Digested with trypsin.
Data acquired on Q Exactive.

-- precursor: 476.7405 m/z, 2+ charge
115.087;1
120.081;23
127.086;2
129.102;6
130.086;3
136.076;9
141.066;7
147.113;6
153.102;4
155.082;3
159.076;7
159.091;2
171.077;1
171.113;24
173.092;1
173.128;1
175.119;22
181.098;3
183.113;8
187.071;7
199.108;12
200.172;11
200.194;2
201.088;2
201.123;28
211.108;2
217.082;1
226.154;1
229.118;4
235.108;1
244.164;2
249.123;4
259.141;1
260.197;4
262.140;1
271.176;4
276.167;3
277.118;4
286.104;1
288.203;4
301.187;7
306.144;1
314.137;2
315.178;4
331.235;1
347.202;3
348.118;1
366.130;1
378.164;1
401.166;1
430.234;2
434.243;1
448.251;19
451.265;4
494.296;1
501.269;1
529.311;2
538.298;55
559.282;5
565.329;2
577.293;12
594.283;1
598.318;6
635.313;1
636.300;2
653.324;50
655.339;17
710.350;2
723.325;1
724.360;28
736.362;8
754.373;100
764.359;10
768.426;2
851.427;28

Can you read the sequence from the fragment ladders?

The 2+ precursor ion, m/z 476.7405, has neutral mass 951.466 Da.

y series, C-terminal residue first, counted from water plus a proton (19.018):
y1 175.119: +156.101 = R
y2 288.203: +113.084 = L/I
y3 451.265: +163.062 = Y
y4 538.298: +87.033 = S
y5 653.324: +115.026 = D
y6 754.373: +101.049 = T
y7 851.427: +97.054 = P
What remains between the final y ion and the whole peptide (MH+)? 101.05 = T

With a calculated mass of 951.466 Da, TPTDSYIR is the matched peptide. The ladders do not distinguish L from I.

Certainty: 0.99
Annotation:
y1+	175.119
y2+	288.203
y3+	451.265
y4+	538.298
y5+	653.324
y6+	754.373
y7+	851.427
b2+	199.108
y2-NH3+	271.176
y3-NH3+	434.243
y5-H2O+	635.313
y5-NH3+	636.300
y6-H2O+	736.362
b2-H2O+	181.098
a2+	171.113
internal TD	217.082
internal PTD	314.137
internal DSY-H2O	348.118
internal DSY	366.130
internal PTDS	401.166
imm(Y)	136.076